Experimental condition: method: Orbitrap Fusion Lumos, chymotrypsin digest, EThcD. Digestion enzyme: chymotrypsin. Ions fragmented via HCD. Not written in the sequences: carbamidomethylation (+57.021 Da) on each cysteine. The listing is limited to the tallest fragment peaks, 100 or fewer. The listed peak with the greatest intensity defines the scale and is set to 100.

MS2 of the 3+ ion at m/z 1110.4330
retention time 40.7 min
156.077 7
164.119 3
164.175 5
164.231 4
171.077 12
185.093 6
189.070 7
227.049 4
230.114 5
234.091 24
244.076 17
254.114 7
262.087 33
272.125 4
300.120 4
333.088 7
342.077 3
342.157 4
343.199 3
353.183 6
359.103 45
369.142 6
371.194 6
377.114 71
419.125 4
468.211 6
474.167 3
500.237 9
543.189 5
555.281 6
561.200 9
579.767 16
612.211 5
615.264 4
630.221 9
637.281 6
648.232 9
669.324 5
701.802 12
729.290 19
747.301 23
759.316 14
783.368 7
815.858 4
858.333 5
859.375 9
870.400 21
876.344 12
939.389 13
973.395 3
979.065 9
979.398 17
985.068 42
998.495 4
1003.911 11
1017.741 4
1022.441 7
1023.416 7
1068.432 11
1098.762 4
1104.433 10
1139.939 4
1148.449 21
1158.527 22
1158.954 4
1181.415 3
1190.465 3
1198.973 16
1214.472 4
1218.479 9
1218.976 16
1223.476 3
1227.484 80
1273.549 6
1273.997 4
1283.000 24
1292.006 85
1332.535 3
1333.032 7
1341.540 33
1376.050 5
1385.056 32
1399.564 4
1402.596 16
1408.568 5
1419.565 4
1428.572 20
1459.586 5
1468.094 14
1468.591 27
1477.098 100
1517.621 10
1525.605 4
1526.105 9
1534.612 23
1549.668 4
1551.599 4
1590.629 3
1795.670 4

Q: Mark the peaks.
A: 156.077 = y1 +H | 342.157 = y2 +W | 555.281 = y4 +GR | 669.324 = y5 +N | 783.368 = y6 +N | 870.400 = y7 +S | 998.495 = y8 +K | 1158.527 = y9 +C | 579.767 = y9 2+ | 1273.549 = y10 +D | 637.281 = y10 2+ | 1402.596 = y11 +E | 701.802 = y11 2+ | 1517.621 = y12 +D | 759.316 = y12 2+ | 815.858 = y13 2+ +I | 859.375 = y14 2+ +S | 939.389 = y15 2+ +C | 1003.911 = y16 2+ +E | 1068.432 = y17 2+ +E | 1148.449 = y18 2+ +C | 1198.973 = y19 2+ +T | 1227.484 = y20 2+ +G | 1292.006 = y21 2+ +E | 1341.540 = y22 2+ +V | 1385.056 = y23 2+ +S | 1428.572 = y24 2+ +S | 1477.098 = y25 2+ +P | 985.068 = y25 3+ | 1534.612 = y26 2+ +D | 1023.416 = y26 3+ | 262.087 = b2 +CT | 377.114 = b3 +D | 474.167 = b4 +P | 561.200 = b5 +S | 648.232 = b6 +S | 747.301 = b7 +V | 876.344 = b8 +E | 1139.939 = y18-NH3 2+ | 1190.465 = y19-NH3 2+ | 1218.479 = y20-H2O 2+ | 1218.976 = y20-NH3 2+ | 1283.000 = y21-H2O 2+ | 1332.535 = y22-H2O 2+ | 1333.032 = y22-NH3 2+ | 1376.050 = y23-H2O 2+ | 1419.565 = y24-H2O 2+ | 1468.094 = y25-H2O 2+ | 1468.591 = y25-NH3 2+ | 1525.605 = y26-H2O 2+ | 1526.105 = y26-NH3 2+ | 244.076 = b2-H2O | 359.103 = b3-H2O | 543.189 = b5-H2O | 630.221 = b6-H2O | 729.290 = b7-H2O | 858.333 = b8-H2O | 234.091 = a2 | 1104.433 = precursor-H2O 3+ | 185.093 = int(PS) | 254.114 = int(PSS-H2O) | 272.125 = int(PSS) | 300.120 = int(DPS) | 371.194 = int(PSSV) | 419.125 = int(CEE) | 500.237 = int(PSSVE)

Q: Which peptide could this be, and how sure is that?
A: CTDPSSVEGTCEECSIDEDCKSNNGRWH
Match probability: 0.99
Could also be: none